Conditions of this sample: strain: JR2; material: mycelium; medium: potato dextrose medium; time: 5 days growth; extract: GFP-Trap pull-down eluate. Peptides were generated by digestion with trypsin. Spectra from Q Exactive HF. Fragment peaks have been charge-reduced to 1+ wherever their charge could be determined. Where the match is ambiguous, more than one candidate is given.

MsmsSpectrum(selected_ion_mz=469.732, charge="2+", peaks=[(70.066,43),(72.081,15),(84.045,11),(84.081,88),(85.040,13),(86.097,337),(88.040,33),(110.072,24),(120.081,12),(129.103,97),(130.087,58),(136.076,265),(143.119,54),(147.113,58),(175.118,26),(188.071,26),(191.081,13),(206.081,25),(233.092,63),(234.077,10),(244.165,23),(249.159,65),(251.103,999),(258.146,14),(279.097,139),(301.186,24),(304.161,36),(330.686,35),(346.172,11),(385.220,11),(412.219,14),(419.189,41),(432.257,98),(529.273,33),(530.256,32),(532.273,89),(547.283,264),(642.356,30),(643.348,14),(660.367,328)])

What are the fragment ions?
147.113: y1+
432.257: y3+
547.283: y4+
660.367: y5+
330.686: y5++
412.219: y6++
279.097: b2+
129.103: y1-H2O+
130.087: y1-NH3+
258.146: y2-H2O+
529.273: y4-H2O+
530.256: y4-NH3+
642.356: y5-H2O+
88.040: a1+
251.103: a2+
385.220: IDR internal
84.045: imm E-H2O
84.081: imm K-NH3
86.097: imm L/I
136.076: imm Y

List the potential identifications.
{"DYIDREK": "99%"}

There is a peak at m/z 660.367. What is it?
At m/z 660.367 the ion is y5+, which denotes the last 5 residues (IDREK), charge 1+.

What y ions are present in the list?
y1, y3, y4, y5 and y6.